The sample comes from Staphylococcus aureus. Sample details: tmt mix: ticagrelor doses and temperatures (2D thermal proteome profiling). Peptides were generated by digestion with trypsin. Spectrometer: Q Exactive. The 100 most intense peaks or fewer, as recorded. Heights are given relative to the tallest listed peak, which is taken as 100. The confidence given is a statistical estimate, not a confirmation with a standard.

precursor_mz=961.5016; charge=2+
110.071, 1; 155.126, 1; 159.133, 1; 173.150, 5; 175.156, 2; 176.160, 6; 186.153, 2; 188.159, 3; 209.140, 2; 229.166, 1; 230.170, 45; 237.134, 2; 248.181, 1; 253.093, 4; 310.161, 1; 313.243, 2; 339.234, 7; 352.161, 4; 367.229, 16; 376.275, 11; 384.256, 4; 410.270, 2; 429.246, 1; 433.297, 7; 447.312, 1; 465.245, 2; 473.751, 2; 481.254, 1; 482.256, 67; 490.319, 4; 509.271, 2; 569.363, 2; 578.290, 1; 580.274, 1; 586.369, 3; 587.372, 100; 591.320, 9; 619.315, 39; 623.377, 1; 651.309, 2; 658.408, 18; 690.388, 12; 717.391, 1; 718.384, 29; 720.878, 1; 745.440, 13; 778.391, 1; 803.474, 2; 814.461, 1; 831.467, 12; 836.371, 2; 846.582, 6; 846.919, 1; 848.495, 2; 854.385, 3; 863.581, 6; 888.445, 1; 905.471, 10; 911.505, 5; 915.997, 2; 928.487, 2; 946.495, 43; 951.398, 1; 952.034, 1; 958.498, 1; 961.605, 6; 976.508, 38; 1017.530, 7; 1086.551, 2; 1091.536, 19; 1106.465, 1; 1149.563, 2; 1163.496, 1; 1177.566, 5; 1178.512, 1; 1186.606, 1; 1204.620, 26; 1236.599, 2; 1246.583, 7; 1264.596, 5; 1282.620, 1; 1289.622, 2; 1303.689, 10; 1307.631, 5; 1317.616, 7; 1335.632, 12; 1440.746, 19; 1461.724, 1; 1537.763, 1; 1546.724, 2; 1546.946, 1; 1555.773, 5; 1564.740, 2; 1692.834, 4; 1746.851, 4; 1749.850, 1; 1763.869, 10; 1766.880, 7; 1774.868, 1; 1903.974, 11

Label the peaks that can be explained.
- 110.071: imm(H)
- 209.140: int. HV-CO
- 230.170: tag ion
- 237.134: int. HV
- 253.093: int. DH
- 339.234: a1
- 352.161: int. DHV
- 367.229: b1
- 376.275: y1
- 433.297: y2
- 465.245: int. DHVL
- 482.256: b2
- 490.319: y3
- 509.271: b7^2
- 569.363: y4-H2O
- 580.274: b8-H2O^2
- 587.372: y4
- 591.320: a3
- 619.315: b3
- 658.408: y5
- 690.388: a4
- 718.384: b4
- 720.878: y12^2
- 745.440: y6
- 778.391: y13^2
- 803.474: a5
- 831.467: b5
- 888.445: y7-NH3
- 905.471: y7
- 928.487: b6-H2O
- 946.495: b6
- 958.498: y8-H2O
- 976.508: y8
- 1017.530: b7
- 1091.536: y9
- 1149.563: a8
- 1177.566: b8
- 1186.606: y10-H2O
- 1204.620: y10
- 1236.599: a9
- 1246.583: b9-H2O
- 1264.596: b9
- 1303.689: y11
- 1307.631: a10
- 1317.616: b10-H2O
- 1335.632: b10
- 1440.746: y12
- 1537.763: y13-H2O
- 1546.724: b13
- 1555.773: y13

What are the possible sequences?
[TMT6plex]-HDHVLDAC[Carbamidomethyl]SAPGGK[TMT6plex]
Assignment confidence: almost certain, 99%
Competing matches: none

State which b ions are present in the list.
b1, b2, b3, b4, b5, b6, b7, b8, b9, b10 and b13.

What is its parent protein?
16S rRNA (cytosine(967)-C(5))-methyltransferase (rsmB, A0AAJ4YXH3), residues 249 to 262; number of other genes with the same peptide: 4.

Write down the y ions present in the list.
y1, y2, y3, y4, y5, y6, y7, y8, y9, y10, y11, y12 and y13.

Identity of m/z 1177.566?
m/z 1177.566, ion b8, the first 8 residues (HDHVLDAC), charge 1+.